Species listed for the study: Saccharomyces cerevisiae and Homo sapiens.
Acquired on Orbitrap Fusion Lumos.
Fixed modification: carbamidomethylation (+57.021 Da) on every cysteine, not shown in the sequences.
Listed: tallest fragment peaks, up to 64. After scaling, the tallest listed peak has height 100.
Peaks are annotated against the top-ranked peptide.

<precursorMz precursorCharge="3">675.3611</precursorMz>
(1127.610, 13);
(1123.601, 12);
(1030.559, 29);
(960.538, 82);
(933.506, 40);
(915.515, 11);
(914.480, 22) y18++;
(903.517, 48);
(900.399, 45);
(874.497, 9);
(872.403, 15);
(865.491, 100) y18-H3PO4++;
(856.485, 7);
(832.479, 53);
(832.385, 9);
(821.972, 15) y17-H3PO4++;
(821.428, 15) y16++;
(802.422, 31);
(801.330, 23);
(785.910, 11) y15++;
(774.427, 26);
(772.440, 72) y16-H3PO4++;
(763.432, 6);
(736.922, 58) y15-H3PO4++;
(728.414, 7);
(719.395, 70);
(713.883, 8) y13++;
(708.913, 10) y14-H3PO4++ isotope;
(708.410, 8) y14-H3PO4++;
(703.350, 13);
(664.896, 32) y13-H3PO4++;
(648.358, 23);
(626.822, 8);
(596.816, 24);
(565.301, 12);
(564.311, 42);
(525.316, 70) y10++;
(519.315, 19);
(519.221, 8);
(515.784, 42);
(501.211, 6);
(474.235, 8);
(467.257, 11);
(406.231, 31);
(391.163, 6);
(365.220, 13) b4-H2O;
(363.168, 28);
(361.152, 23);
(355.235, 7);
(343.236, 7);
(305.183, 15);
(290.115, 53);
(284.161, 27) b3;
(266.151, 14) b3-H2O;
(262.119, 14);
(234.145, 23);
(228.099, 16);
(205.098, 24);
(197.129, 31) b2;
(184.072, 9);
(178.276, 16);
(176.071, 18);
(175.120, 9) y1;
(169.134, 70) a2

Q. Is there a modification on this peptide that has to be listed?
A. Yes: phosphorylation on S10.

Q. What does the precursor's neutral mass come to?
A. 2023.061 Da = 3 × (m/z − 1.00728).

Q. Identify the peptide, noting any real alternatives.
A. PVSVAGSPLS(+79.97)PGPVRAPLSR
Probability correct: 85%
Next best: PVSVAGSPLSPGPVRAPLS(+79.97)R (5%)